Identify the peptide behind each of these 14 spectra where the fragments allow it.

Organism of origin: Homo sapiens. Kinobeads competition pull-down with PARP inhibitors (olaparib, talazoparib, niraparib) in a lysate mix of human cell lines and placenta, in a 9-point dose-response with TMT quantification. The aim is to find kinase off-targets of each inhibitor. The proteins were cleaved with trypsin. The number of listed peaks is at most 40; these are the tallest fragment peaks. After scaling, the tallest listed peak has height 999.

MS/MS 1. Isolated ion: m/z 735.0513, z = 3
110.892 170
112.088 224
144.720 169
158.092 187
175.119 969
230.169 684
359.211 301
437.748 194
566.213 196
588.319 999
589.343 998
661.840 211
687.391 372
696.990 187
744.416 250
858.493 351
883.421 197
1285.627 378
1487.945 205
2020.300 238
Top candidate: [TMT6plex]-EAGTVGRGGGQ[Deamidated]EERPFVAR
Confidence: likely, 80%
Annotation: {"112.088": "imm. R-NH3", "158.092": "y1-NH3", "175.119": "y1", "230.169": "intact tag", "359.211": "b1", "437.748": "y7++", "588.319": "b4", "589.343": "y5", "687.391": "b5", "744.416": "b6", "1285.627": "y12-H2O"}

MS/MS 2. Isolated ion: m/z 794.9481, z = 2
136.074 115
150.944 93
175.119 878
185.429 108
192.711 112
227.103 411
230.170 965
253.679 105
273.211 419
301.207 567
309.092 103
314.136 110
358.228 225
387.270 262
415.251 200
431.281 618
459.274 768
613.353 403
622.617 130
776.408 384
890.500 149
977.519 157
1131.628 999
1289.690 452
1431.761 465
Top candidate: [TMT6plex]-AGTPGYLSPEVLR
Confidence: near certain, 99%
Intensity explained: 67%; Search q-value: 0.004; Order not fixed by the main ion series: P4-G5, L7-E10, V11-L12
Annotation: {"136.074": "imm. Y", "175.119": "y1", "227.103": "internal-PE", "230.170": "intact tag", "273.211": "a1", "301.207": "b1", "314.136": "internal-SPE", "358.228": "b2", "387.270": "y3", "431.281": "a3", "459.274": "b3", "613.353": "b5", "776.408": "b6"}

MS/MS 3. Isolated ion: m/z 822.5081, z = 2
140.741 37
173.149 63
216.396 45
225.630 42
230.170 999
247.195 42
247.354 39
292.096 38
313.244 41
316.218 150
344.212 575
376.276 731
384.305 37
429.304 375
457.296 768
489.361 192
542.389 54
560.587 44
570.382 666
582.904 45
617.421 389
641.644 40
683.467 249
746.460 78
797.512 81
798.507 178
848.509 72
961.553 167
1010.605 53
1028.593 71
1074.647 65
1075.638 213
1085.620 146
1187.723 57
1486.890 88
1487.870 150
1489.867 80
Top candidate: [TMT6plex]-NLLINTEGAIK[TMT6plex]
Confidence: near certain, 99%
Intensity explained: 78%; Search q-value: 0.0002; Species: Homo sapiens; Order not fixed by the main ion series: G8-A9
Annotation: {"230.170": "intact tag", "316.218": "a1", "344.212": "b1", "376.276": "y1", "429.304": "a2", "457.296": "b2", "489.361": "y2", "542.389": "a3", "570.382": "b3", "617.421": "y4", "683.467": "b4", "746.460": "y5", "797.512": "b5", "961.553": "y7", "1074.647": "y8", "1187.723": "y9"}

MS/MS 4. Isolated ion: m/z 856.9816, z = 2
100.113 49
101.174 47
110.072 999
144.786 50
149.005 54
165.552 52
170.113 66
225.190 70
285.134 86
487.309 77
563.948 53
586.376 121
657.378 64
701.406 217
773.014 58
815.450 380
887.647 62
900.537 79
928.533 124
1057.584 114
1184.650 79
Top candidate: [TMT6plex]-GSLVDNIQQHFLL
Confidence: near certain, 99%
Intensity explained: 77%; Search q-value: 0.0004; Species: Homo sapiens; Order not fixed by the main ion series: G1-L3, H10-L13
Annotation: {"110.072": "imm. H", "285.134": "internal-HF", "487.309": "b3", "586.376": "b4", "657.378": "y5", "701.406": "b5", "815.450": "b6", "900.537": "a7", "928.533": "b7", "1184.650": "b9"}

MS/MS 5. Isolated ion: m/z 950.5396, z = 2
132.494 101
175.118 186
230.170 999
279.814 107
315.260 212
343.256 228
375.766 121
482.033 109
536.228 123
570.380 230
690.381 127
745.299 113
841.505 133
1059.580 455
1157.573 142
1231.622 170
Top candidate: [TMT6plex]-ILNVGDIGGNETVTLR
Confidence: very likely, 90%
Intensity explained: 77%; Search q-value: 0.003; Species: Homo sapiens; Order not fixed by the main ion series: L2-N3, G5-D6, I7-L15
Annotation: {"175.118": "y1", "230.170": "intact tag", "315.260": "a1", "343.256": "b1", "570.380": "b3", "841.505": "b6", "1059.580": "y10", "1157.573": "y11-NH3", "1231.622": "y12"}

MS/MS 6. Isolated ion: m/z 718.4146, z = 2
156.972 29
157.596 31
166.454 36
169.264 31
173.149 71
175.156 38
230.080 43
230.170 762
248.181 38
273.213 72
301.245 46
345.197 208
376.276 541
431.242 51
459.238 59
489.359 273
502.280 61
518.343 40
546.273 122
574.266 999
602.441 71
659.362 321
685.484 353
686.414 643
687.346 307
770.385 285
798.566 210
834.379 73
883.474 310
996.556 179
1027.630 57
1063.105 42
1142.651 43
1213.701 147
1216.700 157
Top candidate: [TMT6plex]-DNDIM[Oxidation]LIK[TMT6plex]
Confidence: near certain, 99%
Intensity explained: 82%; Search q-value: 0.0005; Order not fixed by the main ion series: none
Annotation: {"230.170": "intact tag", "345.197": "b1", "376.276": "y1", "431.242": "a2", "459.238": "b2", "489.359": "y2", "546.273": "a3", "574.266": "b3", "602.441": "y3", "685.484": "y4-CH4SO", "686.414": "parent-CH4SO++", "687.346": "b4", "770.385": "b5-CH4SO", "798.566": "y5-CH4SO", "834.379": "b5", "883.474": "b6-CH4SO", "996.556": "b7-CH4SO", "1027.630": "y7-CH4SO"}

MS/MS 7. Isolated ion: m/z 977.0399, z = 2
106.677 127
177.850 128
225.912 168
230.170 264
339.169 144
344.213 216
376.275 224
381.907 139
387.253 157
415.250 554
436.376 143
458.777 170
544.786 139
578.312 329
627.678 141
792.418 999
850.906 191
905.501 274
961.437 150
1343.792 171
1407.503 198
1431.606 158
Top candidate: [TMT6plex]-NAYVDLAPTSGTSAK[TMT6plex]
Confidence: very likely, 85%
Intensity explained: 58%; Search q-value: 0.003; Species: Homo sapiens; Order not fixed by the main ion series: V4-D5, A7-A14
Annotation: {"230.170": "intact tag", "344.213": "b1", "376.275": "y1", "387.253": "a2", "415.250": "b2", "578.312": "b3", "792.418": "b5", "905.501": "b6"}

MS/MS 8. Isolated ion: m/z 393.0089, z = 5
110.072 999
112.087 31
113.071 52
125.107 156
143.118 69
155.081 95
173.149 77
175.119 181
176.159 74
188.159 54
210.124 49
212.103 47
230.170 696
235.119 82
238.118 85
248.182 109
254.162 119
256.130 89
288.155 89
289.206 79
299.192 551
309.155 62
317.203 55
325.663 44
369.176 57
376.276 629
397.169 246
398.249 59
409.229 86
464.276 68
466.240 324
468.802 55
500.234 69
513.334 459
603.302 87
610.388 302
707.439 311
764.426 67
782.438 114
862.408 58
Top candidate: [TMT6plex]-S[Phospho]PRPDHPGTPPHK[TMT6plex]
Confidence: near certain, 98%
Intensity explained: 70%; Species: Homo sapiens; Order not fixed by the main ion series: P2-R3, P4-D5, P7-T9
Annotation: {"110.072": "imm. H", "112.087": "imm. R-NH3", "155.081": "internal-PG", "230.170": "intact tag", "235.119": "internal-HP", "238.118": "internal-PGT-H2O", "254.162": "internal-PR", "256.130": "internal-PGT", "325.663": "b3++", "369.176": "a1", "376.276": "y1", "397.169": "b1", "466.240": "internal-PRPD", "500.234": "b6++", "513.334": "y2", "603.302": "internal-PRPDH", "610.388": "y3", "707.439": "y4", "764.426": "b5-H3PO4", "862.408": "b5"}

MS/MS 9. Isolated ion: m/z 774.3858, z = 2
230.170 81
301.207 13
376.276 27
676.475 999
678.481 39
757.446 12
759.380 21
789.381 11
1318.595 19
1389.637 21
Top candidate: [TMT6plex]-PGSGGSSPGATSGSGR
Confidence: toss-up, 60%
Annotation: {"230.170": "intact tag", "759.380": "b7", "789.381": "y9"}

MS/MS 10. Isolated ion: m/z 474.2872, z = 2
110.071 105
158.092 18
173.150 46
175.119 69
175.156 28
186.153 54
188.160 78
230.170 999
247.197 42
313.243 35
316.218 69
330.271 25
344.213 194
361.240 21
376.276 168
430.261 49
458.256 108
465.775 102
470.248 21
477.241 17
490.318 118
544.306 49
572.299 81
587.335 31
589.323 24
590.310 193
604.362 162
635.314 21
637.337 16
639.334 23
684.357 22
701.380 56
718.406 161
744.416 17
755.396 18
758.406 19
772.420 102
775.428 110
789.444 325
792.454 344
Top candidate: [TMT6plex]-GGGGGGK[TMT6plex]
Confidence: likely, 70%
Annotation: {"230.170": "intact tag", "316.218": "a2", "344.213": "b2", "376.276": "y1", "430.261": "a4", "458.256": "b4", "465.775": "parent-NH3++", "490.318": "y3", "544.306": "a6", "572.299": "b6", "587.335": "y5-NH3", "604.362": "y5"}

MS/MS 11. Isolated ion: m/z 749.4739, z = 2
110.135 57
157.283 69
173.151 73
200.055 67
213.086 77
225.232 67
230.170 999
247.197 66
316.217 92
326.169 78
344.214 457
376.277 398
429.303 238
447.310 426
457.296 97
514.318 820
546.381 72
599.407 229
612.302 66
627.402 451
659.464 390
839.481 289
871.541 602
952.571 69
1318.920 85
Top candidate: [TMT6plex]-NLGLPDLVAK[TMT6plex]
Confidence: near certain, 99%
Intensity explained: 91%; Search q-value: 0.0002; Species: Homo sapiens; Order not fixed by the main ion series: P5-D6
Annotation: {"213.086": "internal-PD", "230.170": "intact tag", "316.217": "a1", "326.169": "internal-LPD", "344.214": "b1", "376.277": "y1", "429.303": "a2", "447.310": "y2", "457.296": "b2", "514.318": "b3", "546.381": "y3", "599.407": "a4", "627.402": "b4", "659.464": "y4", "839.481": "b6", "871.541": "y6", "952.571": "b7"}

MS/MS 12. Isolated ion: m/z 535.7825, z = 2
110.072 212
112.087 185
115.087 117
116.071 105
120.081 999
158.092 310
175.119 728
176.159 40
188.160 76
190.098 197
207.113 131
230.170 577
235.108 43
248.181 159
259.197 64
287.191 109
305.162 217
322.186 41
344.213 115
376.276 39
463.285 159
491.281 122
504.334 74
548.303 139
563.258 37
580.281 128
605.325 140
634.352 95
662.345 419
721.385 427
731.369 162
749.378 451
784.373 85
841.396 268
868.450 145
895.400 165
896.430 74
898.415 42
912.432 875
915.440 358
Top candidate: [TMT6plex]-GGFGGGSFR
Confidence: near certain, 99%
Intensity explained: 67%; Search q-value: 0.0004; Species: Homo sapiens; Order not fixed by the main ion series: none
Annotation: {"112.087": "imm. R-NH3", "120.081": "imm. F", "158.092": "y1-NH3", "175.119": "y1", "207.113": "internal-SF-CO", "230.170": "intact tag", "235.108": "internal-SF", "259.197": "a1", "287.191": "b1", "305.162": "y2-NH3", "322.186": "y2", "344.213": "b2", "463.285": "a3", "491.281": "b3", "548.303": "b4", "563.258": "y6-NH3", "580.281": "y6", "605.325": "b5", "634.352": "a6", "662.345": "b6", "721.385": "a7", "731.369": "b7-H2O", "749.378": "b7", "784.373": "y8"}

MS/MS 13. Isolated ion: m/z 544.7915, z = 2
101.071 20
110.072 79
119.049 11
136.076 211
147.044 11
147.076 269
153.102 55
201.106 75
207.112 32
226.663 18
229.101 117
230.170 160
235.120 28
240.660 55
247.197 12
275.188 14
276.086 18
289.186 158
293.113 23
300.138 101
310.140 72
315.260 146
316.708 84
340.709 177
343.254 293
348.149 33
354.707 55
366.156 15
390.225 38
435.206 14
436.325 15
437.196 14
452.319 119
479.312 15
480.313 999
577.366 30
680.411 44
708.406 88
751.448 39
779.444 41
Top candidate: [TMT6plex]-IHPMAYQ
Confidence: near certain, 99%
Intensity explained: 81%; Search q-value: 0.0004; Species: Homo sapiens; Order not fixed by the main ion series: none
Annotation: {"101.071": "imm. Q", "110.072": "imm. H", "136.076": "imm. Y", "147.076": "y1", "201.106": "internal-PM-CO", "229.101": "internal-PM", "230.170": "intact tag", "235.120": "internal-HP", "293.113": "y2-NH3", "300.138": "internal-PMA", "310.140": "y2", "315.260": "a1", "343.254": "b1", "354.707": "b4++", "390.225": "b5++", "437.196": "internal-HPMA", "452.319": "a2", "480.313": "b2", "577.366": "b3", "680.411": "a4", "708.406": "b4", "751.448": "a5", "779.444": "b5"}

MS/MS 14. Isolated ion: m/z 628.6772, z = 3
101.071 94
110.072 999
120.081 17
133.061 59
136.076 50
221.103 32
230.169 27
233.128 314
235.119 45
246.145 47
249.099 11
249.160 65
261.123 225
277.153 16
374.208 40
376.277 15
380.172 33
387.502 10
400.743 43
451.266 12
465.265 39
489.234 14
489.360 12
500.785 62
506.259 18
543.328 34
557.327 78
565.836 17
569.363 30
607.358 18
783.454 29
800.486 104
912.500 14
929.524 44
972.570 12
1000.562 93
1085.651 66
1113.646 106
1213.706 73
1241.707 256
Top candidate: [TMT6plex]-RISVDEALQHPYIN
Confidence: near certain, 99%
Intensity explained: 94%; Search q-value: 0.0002; Species: Homo sapiens; Order not fixed by the main ion series: R1-D5, P11-Y12
Annotation: {"101.071": "imm. Q", "110.072": "imm. H", "133.061": "y1", "136.076": "imm. Y", "230.169": "intact tag", "233.128": "internal-PY-CO", "235.119": "internal-HP", "246.145": "y2", "249.160": "internal-YI-CO", "261.123": "internal-PY", "277.153": "internal-YI", "374.208": "internal-PYI", "400.743": "b5++", "465.265": "b6++", "489.234": "y4-NH3", "500.785": "b7++", "506.259": "y4", "557.327": "b8++", "569.363": "b3-NH3", "783.454": "b5-NH3", "800.486": "b5", "912.500": "b6-NH3", "929.524": "b6", "972.570": "a7", "1000.562": "b7", "1085.651": "a8", "1113.646": "b8", "1213.706": "a9", "1241.707": "b9"}